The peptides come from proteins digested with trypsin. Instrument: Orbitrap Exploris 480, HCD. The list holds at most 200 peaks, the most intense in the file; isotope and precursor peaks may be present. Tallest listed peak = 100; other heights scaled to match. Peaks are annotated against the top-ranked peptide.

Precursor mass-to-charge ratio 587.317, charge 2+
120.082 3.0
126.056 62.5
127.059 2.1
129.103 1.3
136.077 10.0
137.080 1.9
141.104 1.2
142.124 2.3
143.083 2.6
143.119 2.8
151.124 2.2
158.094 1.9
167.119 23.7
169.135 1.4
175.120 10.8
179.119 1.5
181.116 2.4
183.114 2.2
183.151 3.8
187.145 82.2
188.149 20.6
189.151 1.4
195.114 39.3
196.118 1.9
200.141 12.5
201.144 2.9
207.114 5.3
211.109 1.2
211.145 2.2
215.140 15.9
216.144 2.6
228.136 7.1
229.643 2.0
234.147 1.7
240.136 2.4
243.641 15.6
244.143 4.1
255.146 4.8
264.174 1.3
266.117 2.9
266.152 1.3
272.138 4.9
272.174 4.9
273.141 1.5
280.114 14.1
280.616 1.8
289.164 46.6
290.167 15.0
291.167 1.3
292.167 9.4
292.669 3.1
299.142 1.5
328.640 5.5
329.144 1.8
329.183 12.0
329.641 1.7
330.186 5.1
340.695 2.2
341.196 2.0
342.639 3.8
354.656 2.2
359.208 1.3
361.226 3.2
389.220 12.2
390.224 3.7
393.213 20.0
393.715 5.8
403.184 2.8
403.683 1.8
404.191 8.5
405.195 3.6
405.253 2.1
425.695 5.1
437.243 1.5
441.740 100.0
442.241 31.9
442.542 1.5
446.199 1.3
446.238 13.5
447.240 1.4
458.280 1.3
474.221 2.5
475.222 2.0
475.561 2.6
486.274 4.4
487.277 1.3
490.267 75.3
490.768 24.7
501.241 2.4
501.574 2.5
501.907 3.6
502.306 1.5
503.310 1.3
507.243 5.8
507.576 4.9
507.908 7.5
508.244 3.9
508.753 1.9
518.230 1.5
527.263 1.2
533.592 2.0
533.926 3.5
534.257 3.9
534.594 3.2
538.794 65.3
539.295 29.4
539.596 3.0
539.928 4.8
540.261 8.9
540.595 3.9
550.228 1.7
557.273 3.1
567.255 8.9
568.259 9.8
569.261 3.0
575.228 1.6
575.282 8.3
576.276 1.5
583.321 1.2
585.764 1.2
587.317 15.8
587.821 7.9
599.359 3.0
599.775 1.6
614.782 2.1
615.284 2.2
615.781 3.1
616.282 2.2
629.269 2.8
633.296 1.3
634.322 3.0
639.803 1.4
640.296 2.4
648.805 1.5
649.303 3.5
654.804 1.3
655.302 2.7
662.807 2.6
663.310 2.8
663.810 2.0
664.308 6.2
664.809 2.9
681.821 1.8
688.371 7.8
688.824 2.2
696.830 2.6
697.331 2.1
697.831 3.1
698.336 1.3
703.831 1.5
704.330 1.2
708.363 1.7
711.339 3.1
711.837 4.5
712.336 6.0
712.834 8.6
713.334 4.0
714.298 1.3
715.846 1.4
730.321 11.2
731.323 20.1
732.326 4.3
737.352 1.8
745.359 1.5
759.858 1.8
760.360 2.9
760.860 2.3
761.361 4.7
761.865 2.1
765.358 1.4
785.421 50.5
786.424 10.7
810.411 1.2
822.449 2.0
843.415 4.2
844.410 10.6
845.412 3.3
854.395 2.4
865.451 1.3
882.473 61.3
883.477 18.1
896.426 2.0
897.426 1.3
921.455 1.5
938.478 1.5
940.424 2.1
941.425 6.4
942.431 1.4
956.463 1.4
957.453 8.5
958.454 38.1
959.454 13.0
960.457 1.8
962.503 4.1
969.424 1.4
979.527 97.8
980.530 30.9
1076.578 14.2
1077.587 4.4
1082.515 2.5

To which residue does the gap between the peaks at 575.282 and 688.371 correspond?
Between the peaks lies a gap of 113.089, matching leucine or isoleucine (L/I), for which the residue mass is 113.084.

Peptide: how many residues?
It has 11 residues.

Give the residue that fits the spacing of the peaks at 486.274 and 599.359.
A difference of 113.085 is observed; it matches leucine or isoleucine (L/I), residue mass 113.084.

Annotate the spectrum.
y1 +R 175.120
y2 +P 272.174
y3 +S 359.208
y4 +S 446.238
y5 +E 575.282
y6 +L 688.371
y7 +P 785.421
y7++ 393.213
y8 +P 882.473
y8++ 441.740
y9 +P 979.527
y9++ 490.267
y10 +P 1076.578
y10++ 538.794
b2 +PP 195.114
b3 +P 292.167
b4 +P 389.220
b5 +P 486.274
b6 +L 599.359
y1-NH3 158.094
y2-NH3 255.146
y3-H2O 341.196
y5-H2O 557.273
y8-NH3 865.451
y9-NH3 962.503
a2 167.119
a3 264.174
a4 361.226
a5 458.280
p++ 587.317
int(PL-CO) 183.151
int(PL) 211.145
int(PPPL) 405.253
int(PPLE) 437.243
int(PPPPL) 502.306
b2 M+1 196.118
b4 M+1 390.224
y7++ M+1 393.715
y8++ M+1 442.241
y4 M+1 447.240
b5 M+1 487.277
y9++ M+1 490.768
y10++ M+1 539.295
p++ M+1 587.821
y7 M+1 786.424
y8 M+1 883.477
y9 M+1 980.530
y10 M+1 1077.587

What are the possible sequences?
PPPPPLESSPR
Conf.: 99%

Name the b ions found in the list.
b2, b3, b4, b5 and b6.

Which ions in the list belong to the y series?
y1, y2, y3, y4, y5, y6, y7, y8, y9 and y10.

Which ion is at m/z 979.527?
m/z 979.527, ion y9, the last 9 residues (PPPLESSPR), charge 1+.

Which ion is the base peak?
The annotation at m/z 441.740 is y8++, which stands for the last 8 residues (PPLESSPR), charge 2+.